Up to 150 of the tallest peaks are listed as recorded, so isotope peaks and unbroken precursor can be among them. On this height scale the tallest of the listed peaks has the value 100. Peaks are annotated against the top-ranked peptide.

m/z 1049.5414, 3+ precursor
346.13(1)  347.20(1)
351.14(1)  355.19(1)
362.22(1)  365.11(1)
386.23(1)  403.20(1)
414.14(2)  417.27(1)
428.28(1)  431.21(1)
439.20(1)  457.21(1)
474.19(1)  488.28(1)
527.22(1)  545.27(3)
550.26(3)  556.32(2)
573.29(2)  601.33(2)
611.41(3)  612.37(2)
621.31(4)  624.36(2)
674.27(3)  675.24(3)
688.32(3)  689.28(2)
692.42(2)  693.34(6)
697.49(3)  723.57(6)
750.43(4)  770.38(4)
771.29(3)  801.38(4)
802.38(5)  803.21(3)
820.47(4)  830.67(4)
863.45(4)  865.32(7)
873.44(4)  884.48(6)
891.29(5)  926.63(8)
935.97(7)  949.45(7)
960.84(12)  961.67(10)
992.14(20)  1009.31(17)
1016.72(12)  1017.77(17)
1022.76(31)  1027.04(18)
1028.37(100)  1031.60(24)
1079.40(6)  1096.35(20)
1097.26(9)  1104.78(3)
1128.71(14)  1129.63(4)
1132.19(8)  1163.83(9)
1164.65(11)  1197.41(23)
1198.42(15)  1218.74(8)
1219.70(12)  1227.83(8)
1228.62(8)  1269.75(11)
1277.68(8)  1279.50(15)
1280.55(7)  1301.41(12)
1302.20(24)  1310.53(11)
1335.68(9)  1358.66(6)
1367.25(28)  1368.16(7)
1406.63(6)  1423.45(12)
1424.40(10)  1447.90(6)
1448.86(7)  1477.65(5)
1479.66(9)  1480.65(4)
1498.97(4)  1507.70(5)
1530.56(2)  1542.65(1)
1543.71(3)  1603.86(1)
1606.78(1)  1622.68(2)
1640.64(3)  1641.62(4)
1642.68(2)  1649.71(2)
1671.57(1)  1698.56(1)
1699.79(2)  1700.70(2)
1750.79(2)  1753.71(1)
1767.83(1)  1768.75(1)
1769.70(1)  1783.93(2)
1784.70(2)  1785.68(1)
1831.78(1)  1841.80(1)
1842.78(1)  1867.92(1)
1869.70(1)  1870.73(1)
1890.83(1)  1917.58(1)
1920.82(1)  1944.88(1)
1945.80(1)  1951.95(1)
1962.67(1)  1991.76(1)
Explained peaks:
- 611.41: y5
- 697.49: y12++
- 960.84: y17++
- 1128.71: y20++ +YGD
- 1228.62: y22++ +QA
- 1367.25: y24++ +MF
- 992.14: y26+++ +QI
- 545.27: b5
- 692.42: b6 +F
- 820.47: b7 +Q
- 891.29: b8 +A
- 1358.66: b12
- 1543.71: b14 +QG
- 1640.64: b15 +P
- 1104.78: b20++
- 1498.97: b27++
- 674.27: b6-H2O
- 675.24: b6-NH3
- 873.44: b8-H2O
- 863.45: a8
- 1641.62: b15 isotope
Suggested sequence: TAQIMFQAYGDK[Label:2H(4)]QGPLHGM[Oxidation]LINTPYVTK[Label:2H(4)] (prob. 98%)
Molecular formula: C141H212[2H]8N36O41S2
Calculated mass: 3145.6180 Da
Share of listed intensity explained: 17%
Backbone bonds with an ion: 14 of 27
Protein's organism: Homo sapiens
Residues whose order the peaks leave open: T1-A2, Q3-I4, Y9-D11, Q13-G14, H17-L20, I21-T23, P24-T27

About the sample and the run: Species sampled: Homo sapiens. The study searches for cellular proteins that bind the interferon-induced antiviral protein MX2 in human 293T cells. Tagged MX2, MX1, the MX2 R11-13A mutant, GFP or GFP fused to the MX2 amino-terminal domain, or empty vector were over-expressed in cells labelled by 3-plex SILAC, affinity purified, pooled and compared by binding protein ratios. The proteins were cleaved with trypsin. Measured on LTQ Orbitrap Velos. Expect fragment mass errors of up to 0.5 m/z.